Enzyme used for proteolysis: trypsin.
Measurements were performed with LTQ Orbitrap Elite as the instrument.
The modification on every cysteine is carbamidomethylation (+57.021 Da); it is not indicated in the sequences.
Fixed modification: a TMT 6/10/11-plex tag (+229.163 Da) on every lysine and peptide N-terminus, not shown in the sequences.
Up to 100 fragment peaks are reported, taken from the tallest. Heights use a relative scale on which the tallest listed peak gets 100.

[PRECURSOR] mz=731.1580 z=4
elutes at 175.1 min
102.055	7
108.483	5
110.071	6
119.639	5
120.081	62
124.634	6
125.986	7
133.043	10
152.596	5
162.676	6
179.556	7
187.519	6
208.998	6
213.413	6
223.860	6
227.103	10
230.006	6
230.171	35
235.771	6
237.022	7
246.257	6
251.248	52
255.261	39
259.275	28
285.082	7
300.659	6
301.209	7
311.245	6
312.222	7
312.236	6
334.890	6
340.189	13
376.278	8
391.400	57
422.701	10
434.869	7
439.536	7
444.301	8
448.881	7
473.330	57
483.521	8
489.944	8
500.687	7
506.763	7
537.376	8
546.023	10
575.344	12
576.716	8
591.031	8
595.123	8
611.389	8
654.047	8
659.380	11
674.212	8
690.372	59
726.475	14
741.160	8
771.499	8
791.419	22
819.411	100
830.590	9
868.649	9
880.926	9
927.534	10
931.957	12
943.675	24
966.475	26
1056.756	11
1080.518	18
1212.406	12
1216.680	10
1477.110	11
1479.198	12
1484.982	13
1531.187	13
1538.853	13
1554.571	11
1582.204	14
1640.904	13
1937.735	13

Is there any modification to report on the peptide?
Modifications to report: none.

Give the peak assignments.
y1 376.278; y2 473.330; y3 830.590; y4 943.675; y5 1056.756; y11³⁺ 591.031; b2 444.301; b3 575.344; b4 690.372; b5 819.411; b6 966.475; b7 1080.518; a5 791.419; int. PEL 340.189; imm(E) 102.055; imm(F) 120.081; imm(C(cam)) 133.043; whole tag 230.171

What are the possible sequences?
TIMDEFNATNCPELILKPK
Estimated confidence: high
Runners-up: none close